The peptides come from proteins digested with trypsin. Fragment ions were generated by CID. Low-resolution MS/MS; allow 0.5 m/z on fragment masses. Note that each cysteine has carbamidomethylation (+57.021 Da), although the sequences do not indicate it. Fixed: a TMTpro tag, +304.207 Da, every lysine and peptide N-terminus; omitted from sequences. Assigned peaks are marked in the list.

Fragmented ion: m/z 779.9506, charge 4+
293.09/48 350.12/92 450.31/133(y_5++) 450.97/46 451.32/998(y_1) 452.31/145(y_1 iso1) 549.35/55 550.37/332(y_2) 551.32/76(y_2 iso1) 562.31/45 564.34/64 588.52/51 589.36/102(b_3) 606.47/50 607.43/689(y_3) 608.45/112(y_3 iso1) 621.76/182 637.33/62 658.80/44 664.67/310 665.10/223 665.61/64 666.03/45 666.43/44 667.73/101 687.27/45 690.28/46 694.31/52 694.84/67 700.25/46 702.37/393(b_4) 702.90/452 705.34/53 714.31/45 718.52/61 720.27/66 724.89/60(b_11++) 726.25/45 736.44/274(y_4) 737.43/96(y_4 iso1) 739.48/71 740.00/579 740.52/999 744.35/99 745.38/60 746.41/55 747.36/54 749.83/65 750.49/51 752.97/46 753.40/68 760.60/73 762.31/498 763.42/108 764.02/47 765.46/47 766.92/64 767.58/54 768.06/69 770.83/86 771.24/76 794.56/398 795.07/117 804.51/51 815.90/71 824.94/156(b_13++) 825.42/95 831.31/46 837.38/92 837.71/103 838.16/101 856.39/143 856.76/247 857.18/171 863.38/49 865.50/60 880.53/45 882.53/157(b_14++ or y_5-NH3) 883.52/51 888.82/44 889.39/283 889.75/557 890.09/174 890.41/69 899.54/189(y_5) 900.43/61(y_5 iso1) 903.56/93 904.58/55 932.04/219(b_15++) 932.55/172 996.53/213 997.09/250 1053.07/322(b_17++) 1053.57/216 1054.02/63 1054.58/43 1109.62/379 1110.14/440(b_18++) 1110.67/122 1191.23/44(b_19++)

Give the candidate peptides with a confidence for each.
GQVLPAHTLLNTVDVELIYEGVK - very high

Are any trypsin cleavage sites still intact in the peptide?
Missed cleavages: none.

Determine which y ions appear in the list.
y1, y2, y3, y4 and y5.

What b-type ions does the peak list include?
b3, b4, b11, b13, b15, b17, b18 and b19.